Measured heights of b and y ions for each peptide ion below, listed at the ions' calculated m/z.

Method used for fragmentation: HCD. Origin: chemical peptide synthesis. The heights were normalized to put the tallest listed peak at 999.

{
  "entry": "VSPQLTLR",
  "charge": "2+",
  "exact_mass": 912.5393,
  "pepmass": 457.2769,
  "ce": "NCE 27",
  "masses": [175.119,187.108,364.227,389.251,407.743,502.335,630.393,727.446,814.478],
  "heights": [10,70,999,40,70,120,80,230,30],
  "assignment": ["y1","b2","y6^2+","y3","y7^2+","y4","y5","y6","y7"]
}

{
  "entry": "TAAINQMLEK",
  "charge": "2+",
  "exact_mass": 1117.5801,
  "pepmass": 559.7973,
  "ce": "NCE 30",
  "masses": [147.113,173.092,244.129,276.155,357.213,389.239,438.236,473.755,509.273,520.280,648.339,730.355,762.381,875.466,946.503,1017.540],
  "heights": [130,869,589,90,40,130,60,30,60,150,130,10,999,539,989,90],
  "assignment": ["y1","b2","b3","y2","b4","y3","y7^2+","y8^2+","y9^2+","y4","y5","b7","y6","y7","y8","y9"]
}

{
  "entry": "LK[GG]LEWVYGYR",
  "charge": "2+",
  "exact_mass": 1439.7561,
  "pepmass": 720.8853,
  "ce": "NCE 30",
  "masses": [175.119,338.182,356.229,395.204,469.313,558.267,598.356,657.336,664.343,784.435,843.415,883.504,972.457,1046.567,1085.542,1327.679],
  "heights": [60,20,240,140,120,240,50,160,170,30,340,30,480,20,999,30],
  "assignment": ["y1","y2","b2","y3","b3","y4","b4","y5","y9^2+","b5","y6","b6","y7","b7","y8","y9"]
}

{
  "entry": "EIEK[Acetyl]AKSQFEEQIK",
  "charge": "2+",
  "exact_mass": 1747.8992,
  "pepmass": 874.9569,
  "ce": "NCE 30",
  "masses": [147.113,243.134,260.197,372.177,388.255,517.298,542.282,613.319,616.812,646.341,681.333,689.372,745.362,753.894,793.409,810.436,921.468,1008.500,1136.595,1207.632],
  "heights": [480,330,539,100,170,350,330,300,110,140,100,460,170,689,150,290,120,999,699,719],
  "assignment": ["y1","b2","y2","b3","y3","y4","b4","b5","b10^2+","y5","b11^2+","y11^2+","b12^2+","y12^2+","y6","y13^2+","y7","y8","y9","y10"]
}

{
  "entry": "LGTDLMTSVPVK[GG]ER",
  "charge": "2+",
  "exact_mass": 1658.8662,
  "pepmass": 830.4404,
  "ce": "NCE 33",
  "masses": [171.113,175.119,272.160,304.162,387.187,546.299,631.312,645.368,732.360,742.421,841.489,928.521,1029.569,1160.609,1273.693,1388.720],
  "heights": [50,100,30,40,220,40,20,10,10,999,200,470,799,529,120,40],
  "assignment": ["b2","y1","b3","y2","b4","y3","b6","y4","b7","y5","y6","y7","y8","y9","y10","y11"]
}

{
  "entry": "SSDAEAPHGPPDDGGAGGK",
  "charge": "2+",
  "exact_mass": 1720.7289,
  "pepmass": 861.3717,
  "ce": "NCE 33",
  "masses": [147.113,175.071,204.134,261.156,290.098,332.193,361.135,389.214,435.701,446.236,490.178,523.731,532.741,561.215,561.263,581.268,616.786,658.268,667.268,676.290,681.308,695.779,716.826,773.342,774.340,795.327,817.856,852.348,870.395,927.417,949.401,1046.454,1064.476,1161.528,1232.565,1276.508,1361.608,1390.551,1461.588,1518.609,1575.631],
  "heights": [90,40,150,270,220,110,200,90,10,480,230,10,340,130,180,430,280,40,40,50,70,10,290,150,120,280,30,649,849,999,40,20,270,959,140,130,40,30,60,40,10],
  "assignment": ["y1","b2","y2","y3","b3","y4","b4","y5","y10^2+","y6","b5","b11^2+","y12^2+","b6","y7","y13^2+","y14^2+","b7","b14^2+","y8","y15^2+","b15^2+","y16^2+","y9","y17^2+","b8","y18^2+","b9","y10","y11","b10","b11","y12","y13","y14","b13","y15","b15","b16","b17","b18"]
}

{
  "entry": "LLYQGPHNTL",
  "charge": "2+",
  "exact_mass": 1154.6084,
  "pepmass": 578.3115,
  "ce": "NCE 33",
  "masses": [132.102,227.175,233.150,347.193,383.696,390.239,405.219,465.227,484.251,518.297,581.304,638.326,766.384,809.430,923.473,929.448,1024.521,1042.532],
  "heights": [30,689,50,20,20,60,30,40,280,10,240,759,140,20,20,999,30,220],
  "assignment": ["y1","b2","y2","y3","y7^2+","b3","b7^2+","y8^2+","y4","b4","y5","y6","y7","b7","b8","y8","b9","y9"]
}

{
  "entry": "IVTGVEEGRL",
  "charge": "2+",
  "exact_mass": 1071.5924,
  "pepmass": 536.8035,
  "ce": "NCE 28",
  "masses": [213.160,314.207,345.224,351.693,371.229,430.727,470.297,471.256,474.267,480.261,603.310,702.378,759.400,860.447,959.516],
  "heights": [490,70,60,30,50,240,30,90,90,30,270,70,230,999,70],
  "assignment": ["b2","b3","y3","y6^2+","b4","y8^2+","b5","b9^2+","y4","y9^2+","y5","y6","y7","y8","y9"]
}

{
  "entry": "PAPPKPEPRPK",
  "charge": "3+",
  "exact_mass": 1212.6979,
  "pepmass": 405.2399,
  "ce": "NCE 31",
  "masses": [147.113,169.097,244.166,249.163,266.150,362.211,363.203,426.259,474.785,497.319,523.311,558.830,626.362,723.415,851.510,948.562],
  "heights": [180,310,30,30,50,160,50,60,150,370,999,130,40,420,50,100],
  "assignment": ["y1","b2","y2","y4^2+","b3","y6^2+","b4","y7^2+","y8^2+","y4","y9^2+","y10^2+","y5","y6","y7","y8"]
}

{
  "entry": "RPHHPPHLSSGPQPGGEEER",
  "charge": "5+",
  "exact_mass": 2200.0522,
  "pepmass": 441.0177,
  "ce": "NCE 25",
  "masses": [175.119,254.161,264.643,304.162,353.858,387.175,391.220,401.876,430.225,433.204,434.227,476.913,486.767,528.279,530.283,562.247,573.799,602.310,619.268,650.837,676.290,714.866,773.342],
  "heights": [60,100,30,90,30,619,40,559,100,160,50,70,70,120,50,60,30,999,290,20,400,40,519],
  "assignment": ["y1","b2","b4^2+","y2","b9^3+","y7^2+","b3","b11^3+","b7^2+","y3","b12^3+","b13^3+","b8^2+","b4","b9^2+","y4","b10^2+","b11^2+","y5","b12^2+","y6","b13^2+","y7"]
}

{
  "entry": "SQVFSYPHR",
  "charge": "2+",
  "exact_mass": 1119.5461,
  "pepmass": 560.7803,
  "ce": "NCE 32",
  "masses": [175.119,216.098,312.178,315.166,403.701,409.231,453.235,462.235,572.294,659.326,806.394,905.463],
  "heights": [120,999,20,220,30,260,20,20,140,430,829,609],
  "assignment": ["y1","b2","y2","b3","y6^2+","y3","y7^2+","b4","y4","y5","y6","y7"]
}

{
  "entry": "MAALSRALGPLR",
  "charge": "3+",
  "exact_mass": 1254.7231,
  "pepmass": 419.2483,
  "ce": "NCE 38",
  "masses": [175.119,203.085,274.122,288.203,385.256,391.753,435.269,442.277,491.811,527.330,555.361,562.849,626.398],
  "heights": [759,210,70,30,90,50,150,330,250,809,230,999,410],
  "assignment": ["y1","b2","b3","y2","y3","y7^2+","y8^2+","y4","y9^2+","y10^2+","y5","y11^2+","y6"]
}